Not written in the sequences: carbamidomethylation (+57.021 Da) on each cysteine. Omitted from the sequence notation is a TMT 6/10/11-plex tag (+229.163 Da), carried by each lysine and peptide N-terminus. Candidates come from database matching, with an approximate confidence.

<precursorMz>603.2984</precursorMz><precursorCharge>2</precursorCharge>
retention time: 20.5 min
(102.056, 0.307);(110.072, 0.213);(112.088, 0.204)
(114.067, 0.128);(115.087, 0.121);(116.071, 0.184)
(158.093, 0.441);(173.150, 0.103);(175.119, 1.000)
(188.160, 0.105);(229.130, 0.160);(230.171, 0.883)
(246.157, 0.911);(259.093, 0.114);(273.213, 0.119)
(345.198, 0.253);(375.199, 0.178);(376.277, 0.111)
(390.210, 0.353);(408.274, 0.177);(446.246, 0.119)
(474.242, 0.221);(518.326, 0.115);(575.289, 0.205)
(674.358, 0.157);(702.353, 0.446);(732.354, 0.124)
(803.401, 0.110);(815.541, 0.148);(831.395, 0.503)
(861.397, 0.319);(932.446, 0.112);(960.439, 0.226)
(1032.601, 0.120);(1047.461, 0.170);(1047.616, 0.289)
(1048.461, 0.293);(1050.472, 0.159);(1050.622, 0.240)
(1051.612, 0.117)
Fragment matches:
y1	175.12
y2	246.16
y3	375.20
y6	732.35
y7	861.40
b1	345.20
b2	474.24
b4	702.35
b5	831.40
b6	960.44
y1-NH3	158.09
y2-NH3	229.13
a2	446.25
a3	575.29
a4	674.36
a5	803.40
a6	932.45
internal-EE	259.09
immonium E	102.06
immonium R-NH3	112.09
whole tag	230.17
Assignment: DEEVEEAR [0.99]
Mods: only the fixed ones
Molecular formula: C46[13C]4H81N12[15N]O21
Theoretical neutral mass: 1204.5775 Da
Mass error: +4.0 ppm
Backbone bonds with an ion: 6 of 7
From protein: Unconventional myosin-XVIIIa (Myo18a, Q9JMH9)
Protein positions: 1590-1597
Organism: Mus musculus

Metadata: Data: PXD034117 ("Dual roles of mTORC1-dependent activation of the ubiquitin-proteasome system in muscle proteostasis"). The sample material stems from Mus musculus. Sample conditions: material: skeletal muscle. enzyme=trypsin. These spectra were measured on Q Exactive HF.